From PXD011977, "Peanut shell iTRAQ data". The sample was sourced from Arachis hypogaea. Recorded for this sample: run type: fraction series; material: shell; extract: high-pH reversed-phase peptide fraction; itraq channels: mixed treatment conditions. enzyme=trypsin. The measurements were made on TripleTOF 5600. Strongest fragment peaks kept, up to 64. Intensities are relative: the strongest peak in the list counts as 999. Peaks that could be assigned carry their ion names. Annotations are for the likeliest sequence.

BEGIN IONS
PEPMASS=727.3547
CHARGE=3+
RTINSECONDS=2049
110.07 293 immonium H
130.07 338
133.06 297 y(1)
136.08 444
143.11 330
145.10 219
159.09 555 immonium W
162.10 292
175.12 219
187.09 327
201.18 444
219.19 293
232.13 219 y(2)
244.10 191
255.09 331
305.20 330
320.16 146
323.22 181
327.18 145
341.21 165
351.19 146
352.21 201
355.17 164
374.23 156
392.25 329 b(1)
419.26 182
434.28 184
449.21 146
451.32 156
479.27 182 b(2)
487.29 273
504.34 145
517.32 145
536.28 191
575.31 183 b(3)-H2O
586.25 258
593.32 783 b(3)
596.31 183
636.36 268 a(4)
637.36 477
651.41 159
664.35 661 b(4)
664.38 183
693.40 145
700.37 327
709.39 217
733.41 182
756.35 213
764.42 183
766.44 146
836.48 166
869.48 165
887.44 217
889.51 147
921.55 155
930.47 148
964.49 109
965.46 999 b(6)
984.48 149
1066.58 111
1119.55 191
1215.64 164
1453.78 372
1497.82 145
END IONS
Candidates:
1. (itraq8)-SSNAWDPSYTHIGIDVN	70%
Precursor neutral mass: 2179.042 Da